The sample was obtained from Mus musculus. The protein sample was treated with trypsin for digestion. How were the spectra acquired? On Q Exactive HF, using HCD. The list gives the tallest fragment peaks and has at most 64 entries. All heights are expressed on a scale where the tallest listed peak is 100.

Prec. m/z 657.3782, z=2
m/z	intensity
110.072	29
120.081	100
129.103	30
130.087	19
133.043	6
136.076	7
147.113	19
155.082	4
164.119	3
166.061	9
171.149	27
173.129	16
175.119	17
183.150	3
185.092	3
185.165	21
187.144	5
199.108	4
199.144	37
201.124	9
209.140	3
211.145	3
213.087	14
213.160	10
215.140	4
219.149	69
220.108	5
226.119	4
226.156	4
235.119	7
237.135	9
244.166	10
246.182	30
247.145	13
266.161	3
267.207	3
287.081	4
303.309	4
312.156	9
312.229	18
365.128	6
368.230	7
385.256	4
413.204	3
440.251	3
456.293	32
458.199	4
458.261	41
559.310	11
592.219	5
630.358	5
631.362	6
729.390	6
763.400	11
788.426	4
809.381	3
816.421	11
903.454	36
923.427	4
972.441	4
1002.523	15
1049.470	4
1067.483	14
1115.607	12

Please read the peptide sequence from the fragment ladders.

The neutral mass of the precursor (m/z 657.3782, 2+) is 1312.742 Da.

For the y series, read from the C-terminus and start from water plus a proton (19.018):
y1 175.119: +156.101 = R
y3 385.256: +210.137 = a mass that would fit L/I + P
y4 456.293: +71.037 = A
y ion 729.390: +273.097 = a mass that would fit C(+57.02) + L/I, or S + W
y ion 816.421: +87.031 = S
y ion 903.454: +87.033 = S
y ion 1002.523: +99.069 = V
y ion 1115.607: +113.084 = L/I
MH+ - last y ion: 198.14 = a gap consistent with V + V

b series, read from the N-terminus, beginning at a proton (1.007):
b2 199.144: +198.137 = a gap consistent with V + V
b3 312.229: +113.085 = L/I

That gives [198.137]LVSS[273.097]A[210.137]R; these steps do not settle the rest. Any L could be I.

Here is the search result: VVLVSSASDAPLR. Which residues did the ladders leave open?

198.137 Da is VV, whose residues add up to 198.137.
273.097 Da is ASD, whose residues add up to 273.096.
210.137 Da is PL, whose residues add up to 210.137.
Whole peptide: calculated 1312.735 Da, measured 1312.742.

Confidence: 0.99
Peaks accounted for: a2 (171.149); y1 (175.119); b2 (199.144); b3 (312.229); y3-NH3 (368.230); y3 (385.256); y4 (456.293); y7 (729.390); y8 (816.421); y9 (903.454); y10 (1002.523); y11 (1115.607)
Probably mixed in: FVGSC(+57.02)GFTPDVK/2 at m/z 657.32, with y1 (147.113); y2 (246.182); b2 (247.145); y4 (458.261); y5 (559.310); y7 (763.400); y8 (923.427); y10 (1067.483)